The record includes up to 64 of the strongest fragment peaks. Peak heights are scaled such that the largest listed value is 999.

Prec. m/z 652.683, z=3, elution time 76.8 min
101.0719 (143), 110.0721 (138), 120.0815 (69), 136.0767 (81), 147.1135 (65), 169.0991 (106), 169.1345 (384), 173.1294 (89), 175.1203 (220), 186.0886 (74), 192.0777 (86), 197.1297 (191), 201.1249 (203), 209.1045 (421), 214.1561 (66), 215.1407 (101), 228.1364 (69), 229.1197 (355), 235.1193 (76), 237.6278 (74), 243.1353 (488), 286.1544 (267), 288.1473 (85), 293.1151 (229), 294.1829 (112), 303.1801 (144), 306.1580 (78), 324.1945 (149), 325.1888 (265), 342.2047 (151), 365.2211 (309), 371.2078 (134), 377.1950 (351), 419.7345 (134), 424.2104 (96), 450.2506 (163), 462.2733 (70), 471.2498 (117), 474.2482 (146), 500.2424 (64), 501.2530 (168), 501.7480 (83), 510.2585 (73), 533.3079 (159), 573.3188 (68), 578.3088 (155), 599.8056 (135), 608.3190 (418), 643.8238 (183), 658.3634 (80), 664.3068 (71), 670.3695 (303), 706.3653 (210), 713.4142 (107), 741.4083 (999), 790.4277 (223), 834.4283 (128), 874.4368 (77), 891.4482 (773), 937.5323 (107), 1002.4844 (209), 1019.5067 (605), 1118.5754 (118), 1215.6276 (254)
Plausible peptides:
1) AHPAPPVAPVQGQQQFQR, probability 99%
Mods: none
Molecular formula: C87H134N28O24
Share of listed intensity explained: 76%
Backbone bonds with an ion: 16 of 17
Protein: Paired amphipathic helix protein Sin3a (SIN3A, Q96ST3)
Identified fragments: {"101.0719": "immonium Q", "110.0721": "immonium H", "120.0815": "immonium F", "169.0991": "PA internal", "169.1345": "PV-CO internal", "175.1203": "y1", "186.0886": "QG internal", "197.1297": "PV internal", "209.1045": "b2", "228.1364": "VQ internal", "235.1193": "HP internal", "237.6278": "b5²⁺", "286.1544": "b6²⁺", "288.1473": "b3-H2O", "294.1829": "PPV internal", "303.1801": "y2", "306.1580": "b3", "325.1888": "PVQ internal", "365.2211": "APPV internal", "371.2078": "b8²⁺", "377.1950": "b4", "419.7345": "b9²⁺", "450.2506": "y3", "462.2733": "PAPPV internal", "474.2482": "b5", "501.7480": "y8-NH3²⁺", "510.2585": "y8²⁺", "533.3079": "PAPPVA internal", "578.3088": "y4", "599.8056": "y10-NH3²⁺", "608.3190": "y10²⁺", "670.3695": "b7", "706.3653": "y5", "713.4142": "a8", "741.4083": "b8", "790.4277": "y14²⁺", "834.4283": "y6", "891.4482": "y7", "937.5323": "b10", "1002.4844": "y8-NH3", "1019.5067": "y8", "1118.5754": "y9", "1215.6276": "y10"}

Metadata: Material from Homo sapiens was analysed. Recorded for this sample: method: Q Exactive, LC-MS/MS. Fragmentation: HCD.